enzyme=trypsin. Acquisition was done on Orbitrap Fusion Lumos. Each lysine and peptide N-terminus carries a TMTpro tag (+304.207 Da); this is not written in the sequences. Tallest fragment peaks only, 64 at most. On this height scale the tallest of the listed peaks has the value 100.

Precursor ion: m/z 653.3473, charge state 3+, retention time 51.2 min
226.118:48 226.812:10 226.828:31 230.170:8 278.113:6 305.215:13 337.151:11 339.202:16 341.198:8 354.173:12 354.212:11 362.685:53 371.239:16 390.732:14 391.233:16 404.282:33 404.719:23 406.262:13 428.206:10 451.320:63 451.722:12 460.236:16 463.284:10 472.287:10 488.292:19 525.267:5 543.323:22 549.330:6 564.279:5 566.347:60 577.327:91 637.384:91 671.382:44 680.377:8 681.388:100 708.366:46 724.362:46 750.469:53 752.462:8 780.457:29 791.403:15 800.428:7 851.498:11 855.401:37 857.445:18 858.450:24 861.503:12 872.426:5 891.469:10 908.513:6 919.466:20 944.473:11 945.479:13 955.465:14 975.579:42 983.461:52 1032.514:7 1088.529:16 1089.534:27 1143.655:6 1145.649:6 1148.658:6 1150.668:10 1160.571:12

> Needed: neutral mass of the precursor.
The neutral mass is 1957.020 Da, from (m/z − 1.00728) × 3.

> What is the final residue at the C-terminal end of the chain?
Lysine, i.e. K.

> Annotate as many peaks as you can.
  451.320 y(1) +K
  566.347 y(2) +D
  637.384 y(3) +A
  750.469 y(4) +L
  975.579 y(6) +PQ
  488.292 y(6)^2
  406.262 b(1) +T
  463.284 b(2) +G
  577.327 b(3) +N
  724.362 b(4) +M[Oxidation]
  855.401 b(5) +M
  983.461 b(6) +Q
  861.503 y(5)-17
  543.323 y(7)-18^2
  791.403 b(5)-64
  919.466 b(6)-64
  549.330 a(3)
  955.465 a(6)
  226.118 int QP
  339.202 int PQL
  525.267 int PQLAD
  305.215 cleaved tag

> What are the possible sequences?
TGNM[Oxidation]MQPQLADK
Chance of being right: 90%
Next best: TGNMM[Oxidation]QPQLADK [5%]

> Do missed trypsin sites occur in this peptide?
There are none.